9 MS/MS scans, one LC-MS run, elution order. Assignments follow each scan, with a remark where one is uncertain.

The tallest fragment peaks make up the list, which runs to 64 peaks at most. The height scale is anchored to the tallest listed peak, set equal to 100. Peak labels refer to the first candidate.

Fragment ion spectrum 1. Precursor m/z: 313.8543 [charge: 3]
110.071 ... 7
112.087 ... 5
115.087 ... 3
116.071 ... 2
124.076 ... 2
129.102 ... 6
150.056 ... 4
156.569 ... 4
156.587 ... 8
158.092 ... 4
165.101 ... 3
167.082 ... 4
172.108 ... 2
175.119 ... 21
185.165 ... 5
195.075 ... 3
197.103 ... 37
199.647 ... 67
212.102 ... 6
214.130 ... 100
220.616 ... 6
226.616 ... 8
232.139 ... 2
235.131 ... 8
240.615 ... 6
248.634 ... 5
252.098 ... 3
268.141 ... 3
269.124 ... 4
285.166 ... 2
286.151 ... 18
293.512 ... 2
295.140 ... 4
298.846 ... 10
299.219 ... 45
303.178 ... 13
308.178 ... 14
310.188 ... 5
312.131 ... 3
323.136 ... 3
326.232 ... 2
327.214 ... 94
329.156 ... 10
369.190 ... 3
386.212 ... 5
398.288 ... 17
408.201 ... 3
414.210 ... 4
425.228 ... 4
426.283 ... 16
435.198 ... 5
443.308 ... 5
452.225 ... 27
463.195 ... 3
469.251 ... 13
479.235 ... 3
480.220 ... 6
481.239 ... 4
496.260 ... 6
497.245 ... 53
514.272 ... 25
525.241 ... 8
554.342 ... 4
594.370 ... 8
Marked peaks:
175.119	y1 +R
303.178	y2 +Q
386.212	y3 +T[-18.0106]
514.272	y4 +Q
214.130	b2 +GR
327.214	b3 +L
426.283	b4 +V
554.342	b5 +Q
158.092	y1-NH3
285.166	y2-H2O
286.151	y2-NH3
369.190	y3-NH3
496.260	y4-H2O
497.245	y4-NH3
248.634	y4-H2O^2+
197.103	b2-NH3
310.188	b3-NH3
299.219	a3
398.288	a4
308.178	prec-NH3^3+
212.102	int QT[-18.0106]
112.087	imm R-NH3
Proposed sequence: GRLVQT[-18.0106]QR (prob. 90%)
Modifications: dehydration on T6 | Share of listed intensity explained: 63% | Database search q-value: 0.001

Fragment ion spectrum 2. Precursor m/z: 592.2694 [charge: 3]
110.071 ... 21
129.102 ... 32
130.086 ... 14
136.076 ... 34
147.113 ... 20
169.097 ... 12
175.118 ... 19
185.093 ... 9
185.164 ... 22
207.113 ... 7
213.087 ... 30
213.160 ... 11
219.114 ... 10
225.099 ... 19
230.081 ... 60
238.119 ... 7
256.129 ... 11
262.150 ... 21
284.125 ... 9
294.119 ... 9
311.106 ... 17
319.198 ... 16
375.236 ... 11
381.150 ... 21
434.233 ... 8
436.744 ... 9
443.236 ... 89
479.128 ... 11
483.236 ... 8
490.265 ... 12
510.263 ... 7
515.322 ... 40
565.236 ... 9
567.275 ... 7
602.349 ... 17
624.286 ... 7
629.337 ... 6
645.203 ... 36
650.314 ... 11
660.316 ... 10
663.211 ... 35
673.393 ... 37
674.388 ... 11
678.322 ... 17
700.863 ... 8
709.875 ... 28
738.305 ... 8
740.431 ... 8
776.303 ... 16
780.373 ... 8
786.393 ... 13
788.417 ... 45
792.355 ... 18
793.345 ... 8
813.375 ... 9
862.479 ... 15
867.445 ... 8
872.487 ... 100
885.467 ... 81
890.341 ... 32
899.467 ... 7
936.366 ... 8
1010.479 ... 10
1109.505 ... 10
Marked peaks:
147.113	y1 +K
319.198	y3 +TA
515.322	y5 +PV
602.349	y6 +S
673.393	y7 +A
788.417	y8 +D
885.467	y9 +P
443.236	y9^2+
225.099	b2 +SH
479.128	b4 +S[+79.9663]S
663.211	b6 +PS
776.303	b7 +L
890.341	b8 +N
129.102	y1-H2O
130.086	y1-NH3
867.445	y9-H2O
434.233	y9-H2O^2+
294.119	b3-H3PO4
381.150	b4-H3PO4
565.236	b6-H3PO4
645.203	b6-H2O
678.322	b7-H3PO4
792.355	b8-H3PO4
185.093	int SP
213.087	int PD
238.119	int ASP-H2O
256.129	int ASP
284.125	int PDA
567.275	int PDASPV
110.071	imm H
Proposed sequence: SHS[+79.9663]SPSLNPDASPVTAK (prob. 50%) / SHSS[+79.9663]PSLNPDASPVTAK (prob. 50%)
From protein: PH and SEC7 domain-containing protein 3 (Psd3, Q2PFD7)

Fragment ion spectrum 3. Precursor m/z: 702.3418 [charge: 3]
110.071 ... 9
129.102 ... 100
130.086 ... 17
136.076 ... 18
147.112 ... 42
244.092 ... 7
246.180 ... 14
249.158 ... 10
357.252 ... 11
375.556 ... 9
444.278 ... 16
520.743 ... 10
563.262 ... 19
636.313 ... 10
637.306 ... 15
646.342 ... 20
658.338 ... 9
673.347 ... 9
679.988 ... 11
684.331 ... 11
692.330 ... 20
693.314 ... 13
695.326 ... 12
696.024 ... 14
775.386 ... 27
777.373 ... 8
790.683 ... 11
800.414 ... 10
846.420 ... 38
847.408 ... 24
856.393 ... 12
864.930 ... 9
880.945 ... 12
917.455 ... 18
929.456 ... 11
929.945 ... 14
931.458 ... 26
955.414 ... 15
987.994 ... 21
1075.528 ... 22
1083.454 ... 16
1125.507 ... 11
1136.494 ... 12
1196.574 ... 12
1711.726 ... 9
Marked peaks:
147.112	y1 +K
357.252	y3 +PL
444.278	y4 +S
646.342	y6 +SD
775.386	y7 +E
846.420	y8 +A
917.455	y9 +A
1075.528	y11 +GT
658.338	b6
129.102	y1-H2O
130.086	y1-NH3
Proposed sequence: VSKDEVQNEGTAAESDSPLK selected as M+1 (prob. 90%)
Modifications: none | Share of listed intensity explained: 42% | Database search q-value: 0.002 | From protein: Cell cycle and apoptosis regulator protein 2 (Ccar2, Q8VDP4)

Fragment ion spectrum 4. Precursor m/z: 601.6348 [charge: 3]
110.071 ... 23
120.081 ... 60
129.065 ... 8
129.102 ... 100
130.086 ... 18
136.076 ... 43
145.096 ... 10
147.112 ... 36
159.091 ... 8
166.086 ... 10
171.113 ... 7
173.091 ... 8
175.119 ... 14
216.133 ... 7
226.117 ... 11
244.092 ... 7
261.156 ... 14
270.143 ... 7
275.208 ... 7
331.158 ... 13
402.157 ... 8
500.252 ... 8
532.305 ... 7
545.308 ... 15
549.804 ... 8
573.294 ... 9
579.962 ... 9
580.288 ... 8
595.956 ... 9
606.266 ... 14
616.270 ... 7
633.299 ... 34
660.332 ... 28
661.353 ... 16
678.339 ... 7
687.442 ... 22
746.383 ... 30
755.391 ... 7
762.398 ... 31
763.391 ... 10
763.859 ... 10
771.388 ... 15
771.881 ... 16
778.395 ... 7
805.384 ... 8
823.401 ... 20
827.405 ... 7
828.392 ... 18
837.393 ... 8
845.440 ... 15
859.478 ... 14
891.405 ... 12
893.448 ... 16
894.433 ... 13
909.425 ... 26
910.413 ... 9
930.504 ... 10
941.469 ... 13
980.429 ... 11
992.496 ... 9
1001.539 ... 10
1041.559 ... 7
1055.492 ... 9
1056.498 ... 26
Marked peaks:
147.112	y1 +K
275.208	y2 +K
532.305	y4 +EQ
661.353	y5 +E
762.398	y6 +T
909.425	y7 +M[+15.9949]
1056.498	y8 +F
763.859	y13^2+
837.393	y14^2+ +F
633.299	b6
746.383	b7 +I
893.448	b8 +F
828.392	b14^2+
129.102	y1-H2O
130.086	y1-NH3
845.440	y7-CH4SO
992.496	y8-CH4SO
616.270	b6-NH3
579.962	prec-CH4SO^3+
120.081	imm F
Proposed sequence: KFGGQDIFM[+15.9949]TEEQKK selected as M+1 (prob. 99%)
Modifications: oxidation on M9 | Share of listed intensity explained: 48% | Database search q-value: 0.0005

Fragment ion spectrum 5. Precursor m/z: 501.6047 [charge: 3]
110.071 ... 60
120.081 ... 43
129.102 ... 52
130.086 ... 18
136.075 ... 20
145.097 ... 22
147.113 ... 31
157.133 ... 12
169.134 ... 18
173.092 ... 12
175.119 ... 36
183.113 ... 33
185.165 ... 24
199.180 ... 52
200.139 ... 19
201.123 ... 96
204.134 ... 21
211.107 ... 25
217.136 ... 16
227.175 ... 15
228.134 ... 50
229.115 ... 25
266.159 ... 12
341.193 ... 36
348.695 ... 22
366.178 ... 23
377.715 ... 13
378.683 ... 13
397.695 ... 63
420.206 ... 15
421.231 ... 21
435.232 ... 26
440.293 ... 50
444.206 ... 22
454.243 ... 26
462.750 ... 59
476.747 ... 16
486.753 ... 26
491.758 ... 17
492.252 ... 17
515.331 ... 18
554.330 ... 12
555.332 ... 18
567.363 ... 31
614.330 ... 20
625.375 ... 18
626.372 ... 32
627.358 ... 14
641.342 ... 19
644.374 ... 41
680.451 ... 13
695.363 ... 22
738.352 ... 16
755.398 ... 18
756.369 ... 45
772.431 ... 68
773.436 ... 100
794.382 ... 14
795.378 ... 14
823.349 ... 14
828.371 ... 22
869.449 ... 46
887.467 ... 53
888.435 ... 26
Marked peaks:
147.113	y1 +K
204.134	y2 +G
341.193	y3 +H
567.363	y5 +LL
680.451	y6 +I
695.363	y12^2+
227.175	b2 +IL
129.102	y1-H2O
130.086	y1-NH3
641.342	b11-H2O^2+
199.180	a2
110.071	imm H
Proposed sequence: ILDRC[+47.9847]SSILLHGK (prob. 70%)

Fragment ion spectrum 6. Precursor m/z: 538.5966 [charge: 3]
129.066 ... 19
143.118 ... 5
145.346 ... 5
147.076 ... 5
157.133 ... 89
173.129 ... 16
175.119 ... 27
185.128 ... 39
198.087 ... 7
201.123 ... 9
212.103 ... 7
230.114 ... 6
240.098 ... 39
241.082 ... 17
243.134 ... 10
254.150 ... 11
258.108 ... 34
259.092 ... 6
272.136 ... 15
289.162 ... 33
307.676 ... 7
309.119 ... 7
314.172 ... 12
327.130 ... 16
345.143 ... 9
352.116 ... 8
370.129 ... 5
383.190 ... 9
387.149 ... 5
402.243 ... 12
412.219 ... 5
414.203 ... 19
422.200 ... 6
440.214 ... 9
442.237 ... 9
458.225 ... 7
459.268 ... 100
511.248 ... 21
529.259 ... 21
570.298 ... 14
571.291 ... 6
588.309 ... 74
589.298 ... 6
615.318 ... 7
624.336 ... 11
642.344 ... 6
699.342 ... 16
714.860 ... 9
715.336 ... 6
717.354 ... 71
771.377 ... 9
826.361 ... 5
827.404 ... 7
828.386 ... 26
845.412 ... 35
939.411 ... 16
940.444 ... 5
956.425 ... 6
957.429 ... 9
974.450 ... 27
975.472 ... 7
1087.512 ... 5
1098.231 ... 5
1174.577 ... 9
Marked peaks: nothing assigned
Proposed sequence: no confident match

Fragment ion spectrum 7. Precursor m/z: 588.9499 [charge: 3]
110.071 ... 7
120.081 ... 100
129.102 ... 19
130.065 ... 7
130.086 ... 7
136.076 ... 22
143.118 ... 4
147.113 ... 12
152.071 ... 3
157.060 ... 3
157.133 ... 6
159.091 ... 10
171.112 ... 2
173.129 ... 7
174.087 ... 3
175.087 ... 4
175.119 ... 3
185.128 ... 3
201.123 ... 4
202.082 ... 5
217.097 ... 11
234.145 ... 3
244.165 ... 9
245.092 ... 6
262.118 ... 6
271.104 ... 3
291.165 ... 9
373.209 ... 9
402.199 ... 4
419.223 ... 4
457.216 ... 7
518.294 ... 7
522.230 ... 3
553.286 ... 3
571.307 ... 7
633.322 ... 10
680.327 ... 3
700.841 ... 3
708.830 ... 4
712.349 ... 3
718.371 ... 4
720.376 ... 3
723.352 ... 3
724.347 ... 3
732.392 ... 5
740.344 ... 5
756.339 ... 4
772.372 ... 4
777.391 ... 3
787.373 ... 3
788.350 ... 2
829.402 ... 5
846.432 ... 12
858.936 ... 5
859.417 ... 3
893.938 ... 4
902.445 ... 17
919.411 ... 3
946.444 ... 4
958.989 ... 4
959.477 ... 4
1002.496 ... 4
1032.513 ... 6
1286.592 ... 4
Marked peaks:
147.113	y1 +K
373.209	y3 +PE
571.307	y5 +PT
718.371	y6 +F
846.432	y7 +Q
457.216	b5
756.339	b7 +PW[+15.9949]
919.411	b8 +Y
129.102	y1-H2O
130.086	y1-NH3
829.402	y7-NH3
120.081	imm F
136.076	imm Y
159.091	imm W
Proposed sequence: ARGDGPW[+15.9949]YQFPTPEK (prob. 60%) / ARGDGP[+15.9949]WYQFPTPEK (prob. 15%)

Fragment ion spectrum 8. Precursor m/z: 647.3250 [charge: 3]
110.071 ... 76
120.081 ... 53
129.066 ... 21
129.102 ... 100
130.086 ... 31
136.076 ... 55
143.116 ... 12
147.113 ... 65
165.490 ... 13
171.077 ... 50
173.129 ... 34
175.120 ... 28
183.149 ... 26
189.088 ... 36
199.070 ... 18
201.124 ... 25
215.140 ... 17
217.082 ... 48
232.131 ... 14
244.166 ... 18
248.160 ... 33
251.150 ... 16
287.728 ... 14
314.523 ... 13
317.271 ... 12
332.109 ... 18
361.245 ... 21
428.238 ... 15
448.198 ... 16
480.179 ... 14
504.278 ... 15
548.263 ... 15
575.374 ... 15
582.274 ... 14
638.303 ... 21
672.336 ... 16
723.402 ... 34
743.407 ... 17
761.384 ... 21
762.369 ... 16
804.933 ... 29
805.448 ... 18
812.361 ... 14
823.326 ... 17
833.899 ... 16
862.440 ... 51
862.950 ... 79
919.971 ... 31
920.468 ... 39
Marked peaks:
147.113	y1 +K
248.160	y2 +T
361.245	y3 +L
575.374	y5 +TL
723.402	y13^2+
804.933	y14^2+ +Y
862.440	y15^2+ +D
217.082	b2 +TD
332.109	b3 +D
823.326	b7
129.102	y1-H2O
130.086	y1-NH3
199.070	b2-H2O
189.088	a2
136.076	imm Y
Proposed sequence: TDDYGRDLS[+27.9949]SVQTLLTK (prob. 45%) / TDDYGRDLSS[+27.9949]VQTLLTK (prob. 40%)

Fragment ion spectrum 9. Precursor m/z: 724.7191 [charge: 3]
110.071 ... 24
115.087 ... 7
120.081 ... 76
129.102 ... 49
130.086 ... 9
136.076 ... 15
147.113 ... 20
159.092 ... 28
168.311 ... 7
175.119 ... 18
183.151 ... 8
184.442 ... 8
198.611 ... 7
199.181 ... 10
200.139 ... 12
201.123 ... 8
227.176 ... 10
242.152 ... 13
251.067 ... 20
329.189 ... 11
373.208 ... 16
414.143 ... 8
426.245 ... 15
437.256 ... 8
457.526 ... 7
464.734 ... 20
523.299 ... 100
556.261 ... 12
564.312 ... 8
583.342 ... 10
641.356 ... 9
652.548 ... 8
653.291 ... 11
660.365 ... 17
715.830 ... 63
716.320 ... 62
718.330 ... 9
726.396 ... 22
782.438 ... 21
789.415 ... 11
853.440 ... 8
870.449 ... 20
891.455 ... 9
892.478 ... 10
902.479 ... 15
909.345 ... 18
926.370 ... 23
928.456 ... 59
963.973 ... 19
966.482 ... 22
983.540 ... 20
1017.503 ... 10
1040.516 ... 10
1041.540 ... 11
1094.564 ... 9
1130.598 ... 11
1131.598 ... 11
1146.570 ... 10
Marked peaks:
147.113	y1 +K
373.208	y3 +PE
718.330	y6 +ETD
928.456	y8 +PL
464.734	y8^2+
1041.540	y9 +L
200.139	b2 +AK
870.449	b8
983.540	b9 +L
1130.598	b10 +F
129.102	y1-H2O
130.086	y1-NH3
891.455	b16-NH3^2+
556.261	int PLETD
120.081	imm F
159.092	imm W
1131.598	b10 13C
Proposed sequence: AKAEGLWNLFLPLETDPEK selected as M+1 (prob. 90%)
Modifications: none | Share of listed intensity explained: 36% | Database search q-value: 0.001

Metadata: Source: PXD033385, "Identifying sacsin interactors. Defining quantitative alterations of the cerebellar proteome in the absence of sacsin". Organisms in this study: Homo sapiens and Mus musculus. The sample: strain: C57BL/6; material: cerebellum; genotype: Sacs knockout; extract: whole tissue lysate (8 M urea); method: Orbitrap Exploris 480. Proteolysis: trypsin. The data were collected using HCD fragmentation.